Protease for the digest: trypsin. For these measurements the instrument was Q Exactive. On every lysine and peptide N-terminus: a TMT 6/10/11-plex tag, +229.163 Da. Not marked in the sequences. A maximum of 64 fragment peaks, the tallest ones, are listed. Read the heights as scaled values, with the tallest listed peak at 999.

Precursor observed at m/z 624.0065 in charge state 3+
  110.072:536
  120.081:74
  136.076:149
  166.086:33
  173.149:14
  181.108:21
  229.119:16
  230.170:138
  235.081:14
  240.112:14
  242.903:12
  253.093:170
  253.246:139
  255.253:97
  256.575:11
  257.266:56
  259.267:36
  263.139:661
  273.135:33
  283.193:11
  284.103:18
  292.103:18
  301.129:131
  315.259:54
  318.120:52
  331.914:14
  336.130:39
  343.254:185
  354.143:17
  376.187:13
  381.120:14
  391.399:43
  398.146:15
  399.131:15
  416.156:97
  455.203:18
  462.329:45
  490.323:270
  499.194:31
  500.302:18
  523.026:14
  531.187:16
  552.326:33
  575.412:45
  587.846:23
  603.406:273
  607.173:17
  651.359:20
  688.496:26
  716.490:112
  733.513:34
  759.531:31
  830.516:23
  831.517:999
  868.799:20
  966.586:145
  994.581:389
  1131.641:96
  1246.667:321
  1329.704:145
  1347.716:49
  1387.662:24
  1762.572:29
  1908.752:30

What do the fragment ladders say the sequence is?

With a charge of 3+, the precursor at m/z 624.0065 amounts to 1868.998 Da as a neutral molecule.

b series, N-terminal end first, starting from the mass of a proton (1.007):
b1 343.254: +342.247 = L/I with the terminal +229.16
b2 490.323: +147.069 = F
b3 603.406: +113.083 = L/I
b4 716.490: +113.084 = L/I
b5 831.517: +115.027 = D
b6 994.581: +163.064 = Y
b7 1131.641: +137.060 = H
b8 1246.667: +115.026 = D
b9 1347.716: +101.049 = T
Whole peptide (MH+, less water) minus the last b ion: 504.28 = a mass that would fit K(+229.16) + M(+15.99)

Sequence with mass gaps: LFLLDYHDT<504.28>. Any L could be I.

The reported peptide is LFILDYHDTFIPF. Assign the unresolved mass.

The gap of 504.28 is FIPF, calculated 504.274.
Whole peptide: calculated 1868.992 Da, measured 1868.998.

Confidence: 99%
Fragment ions: 166.086 y1 +F; 263.139 y2 +P; 343.254 b1 +L; 490.323 b2 +F; 603.406 b3 +I; 716.490 b4 +L; 831.517 b5 +D; 994.581 b6 +Y; 1131.641 b7 +H; 1246.667 b8 +D; 1347.716 b9 +T; 1329.704 b9-H2O; 315.259 a1; 462.329 a2; 575.412 a3; 688.496 a4; 966.586 a6; 229.119 LD internal; 253.093 HD internal; 273.135 YH-CO internal; 301.129 YH internal; 336.130 HDT-H2O internal; 354.143 HDT internal; 416.156 DYH internal; 110.072 immonium H; 120.081 immonium F; 136.076 immonium Y; 230.170 tag ion